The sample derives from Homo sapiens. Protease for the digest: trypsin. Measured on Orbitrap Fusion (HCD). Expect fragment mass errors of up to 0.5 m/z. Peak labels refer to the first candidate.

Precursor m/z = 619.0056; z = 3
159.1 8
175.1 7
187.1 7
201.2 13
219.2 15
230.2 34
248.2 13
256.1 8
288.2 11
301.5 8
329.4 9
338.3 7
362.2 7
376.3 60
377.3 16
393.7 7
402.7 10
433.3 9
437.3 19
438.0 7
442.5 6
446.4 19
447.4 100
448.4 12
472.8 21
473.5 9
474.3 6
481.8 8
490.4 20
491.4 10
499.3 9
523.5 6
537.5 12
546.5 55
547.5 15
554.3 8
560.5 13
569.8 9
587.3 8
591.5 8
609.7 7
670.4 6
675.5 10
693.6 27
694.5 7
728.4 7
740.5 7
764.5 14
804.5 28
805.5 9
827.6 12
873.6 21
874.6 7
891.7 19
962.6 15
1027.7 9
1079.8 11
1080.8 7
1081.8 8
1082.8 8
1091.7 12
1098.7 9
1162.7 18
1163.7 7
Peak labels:
376.3	y1
446.4	b6 2+
447.4	y2
448.4	y2 iso1
472.8	b7-H2O 2+
481.8	b7 2+
490.4	b2
537.5	b8-H2O 2+
546.5	y3
547.5	y3 iso1
675.5	b4 or y4-H2O
693.6	y4
694.5	y4 iso1
764.5	y5
804.5	b5
805.5	b5 iso1
891.7	b6
962.6	b7
1091.7	b8
1162.7	b9
Suggested sequence: (+229.16)-M(+15.99)LQGESAEAFVAK(+229.16)
Posterior probability: 99%
Not ruled out: none
Elemental formula: C76[13C]8H137N17[15N]2O25S; Mass error: -0.7 ppm; Intensity explained: 53%; Protein: U3 small nucleolar RNA-associated protein 6 homolog (UTP6, Q9NYH9); Protein's organism: Homo sapiens; Order taken from the database: M1-L2, Q3-E5